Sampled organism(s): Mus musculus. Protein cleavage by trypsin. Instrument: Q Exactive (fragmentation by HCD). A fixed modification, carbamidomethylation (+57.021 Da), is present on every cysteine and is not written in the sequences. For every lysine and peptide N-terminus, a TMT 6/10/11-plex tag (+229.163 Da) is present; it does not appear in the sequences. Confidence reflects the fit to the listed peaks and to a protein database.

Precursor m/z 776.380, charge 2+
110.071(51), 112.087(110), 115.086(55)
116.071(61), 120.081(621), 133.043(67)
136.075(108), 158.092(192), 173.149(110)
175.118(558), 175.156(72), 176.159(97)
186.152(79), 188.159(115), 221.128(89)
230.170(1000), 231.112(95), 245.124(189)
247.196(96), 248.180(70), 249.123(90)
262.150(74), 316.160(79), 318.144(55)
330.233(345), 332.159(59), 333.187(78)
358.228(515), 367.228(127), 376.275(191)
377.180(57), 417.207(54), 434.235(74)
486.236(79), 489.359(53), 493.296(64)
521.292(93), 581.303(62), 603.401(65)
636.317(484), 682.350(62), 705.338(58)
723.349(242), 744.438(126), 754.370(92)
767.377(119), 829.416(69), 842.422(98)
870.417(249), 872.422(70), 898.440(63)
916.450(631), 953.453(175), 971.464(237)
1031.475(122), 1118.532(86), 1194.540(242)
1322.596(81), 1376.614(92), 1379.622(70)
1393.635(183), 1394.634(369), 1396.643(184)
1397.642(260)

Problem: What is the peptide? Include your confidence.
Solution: QYDSFTFTASR
Confidence: 0.90

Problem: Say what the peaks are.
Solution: Imm-R-NH3 = 112.09 | Imm-F = 120.08 | Imm-Y = 136.08 | y1-NH3 = 158.09 | y1 = 175.12 | internal FT-CO = 221.13 | whole tag = 230.17 | internal FT-H2O = 231.11 | y2-NH3 = 245.12 | internal FT = 249.12 | y2 = 262.15 | y3-NH3 = 316.16 | a1 = 330.23 | y3 = 333.19 | b1 = 358.23 | y4-NH3 = 417.21 | y4 = 434.24 | a2 = 493.30 | b2 = 521.29 | y5 = 581.30 | b3 = 636.32 | y6 = 682.35 | b4-H2O = 705.34 | b4 = 723.35 | parent-H2O(2+) = 767.38 | y7 = 829.42 | a5 = 842.42 | b5 = 870.42 | y8-H2O = 898.44 | y8 = 916.45 | b6-H2O = 953.45 | b6 = 971.46 | y9 = 1031.48 | b7 = 1118.53 | y10 = 1194.54

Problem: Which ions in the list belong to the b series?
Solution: b1, b2, b3, b4, b5, b6 and b7.

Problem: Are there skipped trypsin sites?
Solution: No, none.